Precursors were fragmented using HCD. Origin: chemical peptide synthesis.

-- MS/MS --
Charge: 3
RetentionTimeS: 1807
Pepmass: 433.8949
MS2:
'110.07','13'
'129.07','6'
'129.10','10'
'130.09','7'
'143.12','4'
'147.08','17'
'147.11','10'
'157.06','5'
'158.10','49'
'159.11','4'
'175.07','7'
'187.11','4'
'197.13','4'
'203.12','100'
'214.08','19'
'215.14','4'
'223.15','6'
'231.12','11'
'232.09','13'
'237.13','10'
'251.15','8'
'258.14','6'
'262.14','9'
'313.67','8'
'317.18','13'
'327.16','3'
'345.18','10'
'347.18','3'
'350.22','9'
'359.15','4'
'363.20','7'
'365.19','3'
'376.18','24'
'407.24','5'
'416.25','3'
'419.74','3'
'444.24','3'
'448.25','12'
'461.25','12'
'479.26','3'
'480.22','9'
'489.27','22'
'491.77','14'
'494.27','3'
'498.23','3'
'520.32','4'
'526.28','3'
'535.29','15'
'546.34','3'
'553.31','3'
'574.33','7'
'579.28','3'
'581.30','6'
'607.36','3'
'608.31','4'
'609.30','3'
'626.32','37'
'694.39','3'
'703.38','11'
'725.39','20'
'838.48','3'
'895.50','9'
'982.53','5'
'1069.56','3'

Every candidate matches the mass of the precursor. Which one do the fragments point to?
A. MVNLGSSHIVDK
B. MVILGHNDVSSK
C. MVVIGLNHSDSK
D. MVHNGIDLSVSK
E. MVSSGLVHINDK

Best fit: E

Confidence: 0.99
Peak assignments: y1 at 147.11, y2 at 262.14, y3 at 376.18, y4 at 489.27, y5 at 626.32, y5++ at 313.67, y6 at 725.39, y6++ at 363.20, y7 at 838.48, y7++ at 419.74, y8 at 895.50, y8++ at 448.25, y9 at 982.53, y9++ at 491.77, y10 at 1069.56, y10++ at 535.29, b2 at 231.12, y1-H2O at 129.10, y1-NH3 at 130.09, y3-NH3 at 359.15, y5-H2O at 608.31, y5-NH3 at 609.30, y10-H2O++ at 526.28, a2 at 203.12, int SS-CO at 147.08, int SS-H2O at 157.06, int SS at 175.07, int VS at 187.11, int SSG-H2O at 214.08, int HI-CO at 223.15, int SSG at 232.09, int VH at 237.13, int HI at 251.15, int SGL at 258.14, int SSGL at 345.18, int LVH at 350.22, int HIN at 365.19, int GLVH at 407.24, int HIND at 480.22, imm H at 110.07